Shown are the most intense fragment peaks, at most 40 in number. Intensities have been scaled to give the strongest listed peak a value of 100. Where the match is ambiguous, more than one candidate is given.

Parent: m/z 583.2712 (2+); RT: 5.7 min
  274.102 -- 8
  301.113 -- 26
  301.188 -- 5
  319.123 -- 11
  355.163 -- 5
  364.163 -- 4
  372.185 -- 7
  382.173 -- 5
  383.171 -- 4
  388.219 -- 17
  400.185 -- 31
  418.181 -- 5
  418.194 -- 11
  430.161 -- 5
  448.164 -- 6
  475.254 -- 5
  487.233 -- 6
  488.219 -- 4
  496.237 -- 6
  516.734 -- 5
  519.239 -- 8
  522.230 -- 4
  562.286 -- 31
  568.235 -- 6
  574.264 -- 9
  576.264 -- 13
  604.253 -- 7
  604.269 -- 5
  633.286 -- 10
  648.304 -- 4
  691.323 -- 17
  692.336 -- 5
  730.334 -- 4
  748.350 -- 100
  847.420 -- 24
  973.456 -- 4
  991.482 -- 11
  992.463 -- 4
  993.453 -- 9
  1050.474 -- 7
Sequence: SSGSVGESSSKGP
P(correct): 99%
Formula: C45H76N14O22
Precursor error: +1.7 ppm
Bond coverage: 10 of 12
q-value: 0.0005
Protein match: Keratin, type I cytoskeletal 10 (KRT10, P13645)
Observed mass: 1164.528 Da
Peak assignments:
  274.102 -- 8 <internal GES>
  301.113 -- 26 <b4-H2O>
  301.188 -- 5 <y3>
  319.123 -- 11 <b4>
  355.163 -- 5 <?>
  364.163 -- 4 <?>
  372.185 -- 7 <?>
  382.173 -- 5 <?>
  383.171 -- 4 <?>
  388.219 -- 17 <y4>
  400.185 -- 31 <b5-H2O>
  418.181 -- 5 <?>
  418.194 -- 11 <b5>
  430.161 -- 5 <?>
  448.164 -- 6 <?>
  475.254 -- 5 <y5>
  487.233 -- 6 <y11-H2O(2+)>
  488.219 -- 4 <b11-H2O(2+)>
  496.237 -- 6 <y11(2+)>
  516.734 -- 5 <b12-H2O(2+)>
  519.239 -- 8 <?>
  522.230 -- 4 <?>
  562.286 -- 31 <y6>
  568.235 -- 6 <?>
  574.264 -- 9 <precursor-H2O(2+)>
  576.264 -- 13 <a7>
  604.253 -- 7 <b7>
  604.269 -- 5 <?>
  633.286 -- 10 <?>
  648.304 -- 4 <?>
  691.323 -- 17 <y7>
  692.336 -- 5 <?>
  730.334 -- 4 <y8-H2O>
  748.350 -- 100 <y8>
  847.420 -- 24 <y9>
  973.456 -- 4 <y11-H2O>
  991.482 -- 11 <y11>
  992.463 -- 4 <?>
  993.453 -- 9 <b11>
  1050.474 -- 7 <b12>

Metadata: The origin of the sample is Mus musculus. The sample: material: plasma; extract: endogenous peptide extract. Measurement was carried out with no protease digestion. Instrument of acquisition: timsTOF HT.